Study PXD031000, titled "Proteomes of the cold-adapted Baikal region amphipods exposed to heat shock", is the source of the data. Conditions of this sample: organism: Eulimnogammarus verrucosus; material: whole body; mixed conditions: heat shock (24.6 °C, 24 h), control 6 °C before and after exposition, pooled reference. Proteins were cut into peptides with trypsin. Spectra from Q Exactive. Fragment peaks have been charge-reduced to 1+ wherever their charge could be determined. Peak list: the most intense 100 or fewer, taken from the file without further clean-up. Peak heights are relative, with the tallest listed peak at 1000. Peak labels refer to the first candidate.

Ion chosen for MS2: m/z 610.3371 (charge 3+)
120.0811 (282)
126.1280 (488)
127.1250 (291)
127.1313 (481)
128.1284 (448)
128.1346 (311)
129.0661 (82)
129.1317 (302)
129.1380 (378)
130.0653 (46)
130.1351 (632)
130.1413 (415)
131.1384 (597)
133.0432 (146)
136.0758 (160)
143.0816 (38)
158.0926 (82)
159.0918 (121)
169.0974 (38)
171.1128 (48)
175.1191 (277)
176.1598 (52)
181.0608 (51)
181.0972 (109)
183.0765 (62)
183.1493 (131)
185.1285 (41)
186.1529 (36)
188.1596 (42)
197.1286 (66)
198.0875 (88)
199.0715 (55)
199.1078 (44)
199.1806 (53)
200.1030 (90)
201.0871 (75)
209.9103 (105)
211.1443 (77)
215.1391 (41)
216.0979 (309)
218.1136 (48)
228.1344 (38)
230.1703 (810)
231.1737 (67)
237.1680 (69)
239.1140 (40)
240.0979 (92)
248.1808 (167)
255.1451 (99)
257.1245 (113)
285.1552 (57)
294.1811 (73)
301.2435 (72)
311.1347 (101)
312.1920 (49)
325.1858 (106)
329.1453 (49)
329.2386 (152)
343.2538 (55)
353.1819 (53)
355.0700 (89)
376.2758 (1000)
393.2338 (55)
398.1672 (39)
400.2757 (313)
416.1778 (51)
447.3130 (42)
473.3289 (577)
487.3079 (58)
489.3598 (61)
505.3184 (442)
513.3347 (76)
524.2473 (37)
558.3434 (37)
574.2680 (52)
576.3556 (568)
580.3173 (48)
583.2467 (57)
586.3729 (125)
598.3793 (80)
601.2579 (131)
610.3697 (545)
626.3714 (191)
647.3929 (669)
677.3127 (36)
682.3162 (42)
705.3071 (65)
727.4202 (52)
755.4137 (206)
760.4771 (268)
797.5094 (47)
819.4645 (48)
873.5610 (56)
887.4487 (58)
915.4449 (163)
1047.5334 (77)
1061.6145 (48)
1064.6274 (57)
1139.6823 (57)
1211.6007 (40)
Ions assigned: y_1 (376.28); y_2 (505.32); y_3 (576.36); y_4 (647.39); y_5 (760.48); y_6 (873.56); b_2 (201.09); b_3 (329.15); b_4 (416.18); b_6 (601.26); y_2-H2O (487.31); y_3-H2O (558.34); b_2-H2O (183.08); b_3-H2O (311.13); b_4-H2O (398.17); b_6-H2O (583.25); b_7-H2O (682.32); int QGV (285.16); whole tag (230.17); reporter (126.13); reporter (127.13); reporter (127.13); reporter (128.13); reporter (128.13); reporter (129.13); reporter (129.14); reporter (130.14); reporter (130.14); reporter (131.14); whole tag isotope (231.17)
Ranking:
1. [+42.0106]-ASQSQGVQQLLAAEK[+229.1629] 99%
Modified residues: acetylation on the N-terminus and a TMT 6/10/11-plex tag on K15
Elemental formula: C75[13C]4H134N21[15N]O27
Precursor mass error: +0.1 ppm
Share of listed intensity explained: 56%
Backbone bonds with an ion: 10 of 14
Measured neutral mass: 1827.989 Da
Order not shown by the fragments: A1-S2, Q5-G6, V7-Q9